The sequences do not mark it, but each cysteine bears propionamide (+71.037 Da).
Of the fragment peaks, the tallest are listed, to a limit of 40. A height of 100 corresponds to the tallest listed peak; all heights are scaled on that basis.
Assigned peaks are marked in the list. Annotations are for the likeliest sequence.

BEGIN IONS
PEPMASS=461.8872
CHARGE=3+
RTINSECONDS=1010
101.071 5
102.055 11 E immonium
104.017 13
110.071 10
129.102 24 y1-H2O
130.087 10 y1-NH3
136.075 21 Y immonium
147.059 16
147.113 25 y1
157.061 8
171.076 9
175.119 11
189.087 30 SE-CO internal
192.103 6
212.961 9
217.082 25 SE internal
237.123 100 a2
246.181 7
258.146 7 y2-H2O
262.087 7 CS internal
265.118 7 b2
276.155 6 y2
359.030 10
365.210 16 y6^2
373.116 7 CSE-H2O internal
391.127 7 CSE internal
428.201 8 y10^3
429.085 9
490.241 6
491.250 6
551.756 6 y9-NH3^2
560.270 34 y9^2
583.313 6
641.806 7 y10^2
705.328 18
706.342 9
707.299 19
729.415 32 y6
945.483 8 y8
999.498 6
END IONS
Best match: TYCSEPEKVEK
Confidence in the match: 99%
Other candidates: -
Formula: C59H94N14O22S
Monoisotopic mass: 1382.6388 Da
Cleavages seen: 6 of 10
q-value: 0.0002
Protein: ferroxidase (CP, A0A3Q1NJB1)
Position in protein: 238-248
Taxon: Bos taurus
Observed mass: 1382.640 Da
Residues the ladder does not order: S4-E5, P6-V9

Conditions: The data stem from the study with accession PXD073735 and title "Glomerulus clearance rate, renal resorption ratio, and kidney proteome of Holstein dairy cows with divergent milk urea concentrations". Organism of origin: Bos taurus. Recorded for this sample: strain: German Holstein; material: kidney cortex and medulla; medium: total mixed ration, 15% crude protein. The protease used was trypsin. The mass spectrometer was Q Exactive HF.